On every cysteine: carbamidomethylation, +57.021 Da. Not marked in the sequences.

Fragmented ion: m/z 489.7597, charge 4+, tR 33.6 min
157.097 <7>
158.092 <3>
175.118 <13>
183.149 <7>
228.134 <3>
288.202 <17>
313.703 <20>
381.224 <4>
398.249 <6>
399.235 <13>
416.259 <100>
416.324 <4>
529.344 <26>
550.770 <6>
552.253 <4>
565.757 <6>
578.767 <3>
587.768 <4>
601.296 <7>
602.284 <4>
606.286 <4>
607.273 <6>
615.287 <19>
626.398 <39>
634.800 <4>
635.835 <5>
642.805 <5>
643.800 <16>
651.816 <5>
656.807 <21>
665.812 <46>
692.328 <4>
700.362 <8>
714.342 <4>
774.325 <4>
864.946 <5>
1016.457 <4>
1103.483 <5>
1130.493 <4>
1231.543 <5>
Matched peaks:
m/z 175.118: y1 +R
m/z 288.202: y2 +L
m/z 416.259: y3 +Q
m/z 529.344: y4 +I
m/z 626.398: y5 +P
m/z 313.703: y5++
m/z 635.835: y10++
m/z 700.362: y11++ +E
m/z 864.946: y13++ +SK(gg)
m/z 157.097: b2 +VG
m/z 228.134: b3 +A
m/z 550.770: b9++
m/z 615.287: b10++ +E
m/z 665.812: b11++ +T
m/z 714.342: b12++ +P
m/z 158.092: y1-NH3
m/z 398.249: y3-H2O
m/z 399.235: y3-NH3
m/z 606.286: b10-H2O++
m/z 656.807: b11-H2O++
Top candidate: VGASK(gg)EEREETPIQLR - 0.99
Formula: C81H138N26O30; Bonds covered: 11 of 15; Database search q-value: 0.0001

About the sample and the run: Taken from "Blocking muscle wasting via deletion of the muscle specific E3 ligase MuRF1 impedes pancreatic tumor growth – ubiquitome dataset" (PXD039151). The sample was prepared from Mus musculus. Sample conditions: material: tibialis anterior muscle (pooled); extract: diGly (K-ε-GG) ubiquitin remnant peptide enrichment. Digestion: trypsin. Fragmentation was carried out by HCD, with Orbitrap Fusion Lumos as the instrument.